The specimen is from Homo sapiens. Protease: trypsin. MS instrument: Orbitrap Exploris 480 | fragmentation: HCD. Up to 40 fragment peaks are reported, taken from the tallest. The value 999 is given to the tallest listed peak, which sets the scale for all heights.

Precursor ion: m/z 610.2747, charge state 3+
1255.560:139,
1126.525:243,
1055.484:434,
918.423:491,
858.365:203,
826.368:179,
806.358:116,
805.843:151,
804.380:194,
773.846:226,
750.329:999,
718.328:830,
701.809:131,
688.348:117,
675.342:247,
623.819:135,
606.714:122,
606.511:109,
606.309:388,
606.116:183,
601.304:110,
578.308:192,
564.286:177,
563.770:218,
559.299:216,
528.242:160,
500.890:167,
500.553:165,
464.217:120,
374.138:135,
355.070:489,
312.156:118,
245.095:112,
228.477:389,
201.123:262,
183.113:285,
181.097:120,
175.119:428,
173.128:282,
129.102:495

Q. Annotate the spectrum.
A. 175.12 is y1+ +R | 675.34 is y6+ | 804.38 is y7+ +E | 918.42 is y8+ +N | 1055.48 is y9+ +H | 528.24 is y9++ | 1126.53 is y10+ +A | 563.77 is y10++ | 1255.56 is y11+ +E | 701.81 is y12++ +M[Oxidation] | 750.33 is y13++ +P | 500.55 is y13+++ | 858.37 is y15++ +SE | 201.12 is b2+ +IS | 718.33 is y13-CH4SO++ | 805.84 is y14-H2O++ | 826.37 is y15-CH4SO++ | 183.11 is b2-H2O+ | 312.16 is b3-H2O+ | 173.13 is a2+ | 245.10 is int(PM[Oxidation]) | 374.14 is int(EPM[Oxidation]) | 500.89 is y13+++ iso1

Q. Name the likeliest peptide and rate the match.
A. {"ISEPM[Oxidation]EAHNEGSNLER": 0.99}